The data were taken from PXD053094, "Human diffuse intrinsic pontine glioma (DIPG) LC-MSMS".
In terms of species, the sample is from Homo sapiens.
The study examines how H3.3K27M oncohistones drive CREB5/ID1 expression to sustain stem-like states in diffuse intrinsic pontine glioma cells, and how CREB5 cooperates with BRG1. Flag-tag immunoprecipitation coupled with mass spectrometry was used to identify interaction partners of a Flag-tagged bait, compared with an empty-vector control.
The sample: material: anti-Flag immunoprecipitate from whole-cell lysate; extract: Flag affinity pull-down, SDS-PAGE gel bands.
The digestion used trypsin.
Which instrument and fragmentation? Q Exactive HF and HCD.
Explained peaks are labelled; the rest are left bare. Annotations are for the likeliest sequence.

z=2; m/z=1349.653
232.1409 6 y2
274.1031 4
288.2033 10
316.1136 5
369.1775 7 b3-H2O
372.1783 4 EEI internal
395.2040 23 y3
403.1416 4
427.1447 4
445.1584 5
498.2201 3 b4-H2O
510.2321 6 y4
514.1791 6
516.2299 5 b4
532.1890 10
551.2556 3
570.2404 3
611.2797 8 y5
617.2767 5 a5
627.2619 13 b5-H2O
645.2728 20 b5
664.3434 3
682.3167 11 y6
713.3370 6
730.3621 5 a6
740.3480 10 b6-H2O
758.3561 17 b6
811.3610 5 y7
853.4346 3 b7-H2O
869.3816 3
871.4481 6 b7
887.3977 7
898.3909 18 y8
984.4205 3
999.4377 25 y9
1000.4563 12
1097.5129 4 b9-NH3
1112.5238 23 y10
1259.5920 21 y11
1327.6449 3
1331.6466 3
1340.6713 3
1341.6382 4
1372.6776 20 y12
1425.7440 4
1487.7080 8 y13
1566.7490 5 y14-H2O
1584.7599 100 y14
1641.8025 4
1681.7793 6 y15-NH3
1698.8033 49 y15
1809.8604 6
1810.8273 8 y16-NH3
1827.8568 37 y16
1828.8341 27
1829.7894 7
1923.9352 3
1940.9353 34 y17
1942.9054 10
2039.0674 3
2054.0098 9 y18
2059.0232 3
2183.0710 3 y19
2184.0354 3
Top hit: [Carbamidomethyl]-LSEEEILENPDLFLTSEATDYGR (0.30)
Neutral mass: 2697.291 Da